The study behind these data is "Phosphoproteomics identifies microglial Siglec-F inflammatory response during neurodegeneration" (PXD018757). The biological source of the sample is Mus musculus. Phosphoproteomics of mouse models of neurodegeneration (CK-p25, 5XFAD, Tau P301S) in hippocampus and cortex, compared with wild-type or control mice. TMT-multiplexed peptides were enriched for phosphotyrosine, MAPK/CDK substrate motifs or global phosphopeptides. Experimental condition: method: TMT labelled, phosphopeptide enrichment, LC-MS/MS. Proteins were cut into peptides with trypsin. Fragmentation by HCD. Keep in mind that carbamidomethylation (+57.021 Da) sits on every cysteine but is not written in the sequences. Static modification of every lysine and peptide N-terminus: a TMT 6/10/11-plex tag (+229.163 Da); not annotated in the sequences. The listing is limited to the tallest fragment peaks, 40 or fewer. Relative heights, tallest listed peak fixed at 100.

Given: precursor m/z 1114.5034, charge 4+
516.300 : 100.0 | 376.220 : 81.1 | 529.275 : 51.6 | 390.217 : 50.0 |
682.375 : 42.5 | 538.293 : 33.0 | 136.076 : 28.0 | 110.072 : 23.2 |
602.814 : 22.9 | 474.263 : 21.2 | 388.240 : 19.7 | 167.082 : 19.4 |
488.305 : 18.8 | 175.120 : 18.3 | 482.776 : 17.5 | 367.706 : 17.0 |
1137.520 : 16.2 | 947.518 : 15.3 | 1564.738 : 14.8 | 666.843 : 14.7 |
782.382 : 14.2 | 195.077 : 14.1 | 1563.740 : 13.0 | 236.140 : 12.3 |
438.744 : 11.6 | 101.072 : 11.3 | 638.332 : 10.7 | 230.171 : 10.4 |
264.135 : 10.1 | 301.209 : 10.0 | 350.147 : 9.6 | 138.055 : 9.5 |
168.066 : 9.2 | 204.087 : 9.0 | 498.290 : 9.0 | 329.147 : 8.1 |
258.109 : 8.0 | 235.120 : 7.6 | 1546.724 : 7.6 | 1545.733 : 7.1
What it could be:
1. ASQPS(+79.97)PPAQEAGYSTLAQSYTPDHPSELPEEPSS(+79.97)PQER (leaning)
2. ASQPS(+79.97)PPAQEAGYSTLAQSYTPDHPSELPEEPS(+79.97)SPQER (doubtful)
Same sequence; the site is what is uncertain.
From protein: Microtubule-associated protein 2 (Map2, P20357)
Residues: 622-659
Species: Mus musculus
Precursor neutral mass: 4453.984 Da
What each peak is for the leading candidate:
516.300 : 100.0 <b3> | 376.220 : 81.1 <?> | 529.275 : 51.6 <y4> | 390.217 : 50.0 <?> |
682.375 : 42.5 <b5-H3PO4> | 538.293 : 33.0 <?> | 136.076 : 28.0 <immonium Y> | 110.072 : 23.2 <immonium H> |
602.814 : 22.9 <?> | 474.263 : 21.2 <?> | 388.240 : 19.7 <b2> | 167.082 : 19.4 <?> |
488.305 : 18.8 <a3> | 175.120 : 18.3 <y1> | 482.776 : 17.5 <?> | 367.706 : 17.0 <?> |
1137.520 : 16.2 <y10-H3PO4> | 947.518 : 15.3 <b8-H3PO4> | 1564.738 : 14.8 <y14-H3PO4 isotope> | 666.843 : 14.7 <?> |
782.382 : 14.2 <y7-H3PO4> | 195.077 : 14.1 <?> | 1563.740 : 13.0 <y14-H3PO4> | 236.140 : 12.3 <?> |
438.744 : 11.6 <?> | 101.072 : 11.3 <immonium Q> | 638.332 : 10.7 <?> | 230.171 : 10.4 <cleaved tag> |
264.135 : 10.1 <?> | 301.209 : 10.0 <b1> | 350.147 : 9.6 <PDH internal> | 138.055 : 9.5 <?> |
168.066 : 9.2 <?> | 204.087 : 9.0 <?> | 498.290 : 9.0 <b3-H2O> | 329.147 : 8.1 <AQE internal> |
258.109 : 8.0 <QE internal> | 235.120 : 7.6 <HP internal> | 1546.724 : 7.6 <?> | 1545.733 : 7.1 <?>